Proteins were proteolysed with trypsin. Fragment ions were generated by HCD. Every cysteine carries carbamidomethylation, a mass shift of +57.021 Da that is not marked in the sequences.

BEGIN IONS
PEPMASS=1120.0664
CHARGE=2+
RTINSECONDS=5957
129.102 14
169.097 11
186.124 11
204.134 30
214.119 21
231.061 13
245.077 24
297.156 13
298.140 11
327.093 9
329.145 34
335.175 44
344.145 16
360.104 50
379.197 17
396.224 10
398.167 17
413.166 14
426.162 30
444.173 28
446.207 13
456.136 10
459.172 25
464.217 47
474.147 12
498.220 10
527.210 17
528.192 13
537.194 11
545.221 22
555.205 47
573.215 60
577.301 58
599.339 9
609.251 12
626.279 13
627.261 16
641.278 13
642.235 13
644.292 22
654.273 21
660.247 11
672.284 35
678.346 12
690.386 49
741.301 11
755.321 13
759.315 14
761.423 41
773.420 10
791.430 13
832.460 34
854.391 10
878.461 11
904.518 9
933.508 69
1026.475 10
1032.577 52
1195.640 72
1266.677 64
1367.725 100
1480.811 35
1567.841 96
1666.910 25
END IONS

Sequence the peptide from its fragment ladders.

For precursor m/z 1120.0664 and charge 2+: neutral mass 2238.118 Da.

y ladder, starting at 19.018 for water plus a proton, read from the C-terminus:
y2 204.134: +185.116 = a gap consistent with G + K
y3 335.175: +131.041 = M
y4 464.217: +129.042 = E
y5 577.301: +113.084 = L/I
y6 690.386: +113.085 = L/I
y7 761.423: +71.037 = A
y8 832.460: +71.037 = A
y9 933.508: +101.048 = T
y10 1032.577: +99.069 = V
y11 1195.640: +163.063 = Y
y12 1266.677: +71.037 = A
y13 1367.725: +101.048 = T
y14 1480.811: +113.086 = L/I
y15 1567.841: +87.030 = S
y16 1666.910: +99.069 = V
From the final y ion to the full peptide (MH+): 572.22 = residues not identified by this step

b ladder (N-terminus first), start = proton (1.007):
b 214.119: +213.112 = a gap consistent with G + R, or N + V
b 329.145: +115.026 = D
b 444.173: +115.028 = D
b 573.215: +129.042 = E
b 672.284: +99.069 = V
b 759.315: +87.031 = S

What the steps support is [213.112]DDEVSLTAYVTAALLEM[185.116]; they leave the rest open. L stands for leucine or isoleucine, which have the same mass.

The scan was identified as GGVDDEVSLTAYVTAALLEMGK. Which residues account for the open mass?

213.112: GGV, 213.111 by calculation
185.116: GK, 185.116 by calculation
The peptide's calculated mass is 2238.109 Da.

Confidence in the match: confident
Ion assignments: 204.134 -> y2 +GK, 335.175 -> y3 +M, 464.217 -> y4 +E, 577.301 -> y5 +L, 690.386 -> y6 +L, 761.423 -> y7 +A, 832.460 -> y8 +A, 933.508 -> y9 +T, 1032.577 -> y10 +V, 1195.640 -> y11 +Y, 1266.677 -> y12 +A, 1367.725 -> y13 +T, 1480.811 -> y14 +L, 1567.841 -> y15 +S, 1666.910 -> y16 +V, 214.119 -> b3 +GGV, 329.145 -> b4 +D, 444.173 -> b5 +D, 573.215 -> b6 +E, 672.284 -> b7 +V, 759.315 -> b8 +S, 129.102 -> y1-H2O, 446.207 -> y4-H2O, 426.162 -> b5-H2O, 555.205 -> b6-H2O, 654.273 -> b7-H2O, 741.301 -> b8-H2O, 854.391 -> b9-H2O, 1026.475 -> b11-H2O, 186.124 -> a3, 545.221 -> a6, 644.292 -> a7, 231.061 -> int. DD, 245.077 -> int. DE, 344.145 -> int. DEV, 360.104 -> int. DDE, 459.172 -> int. VDDE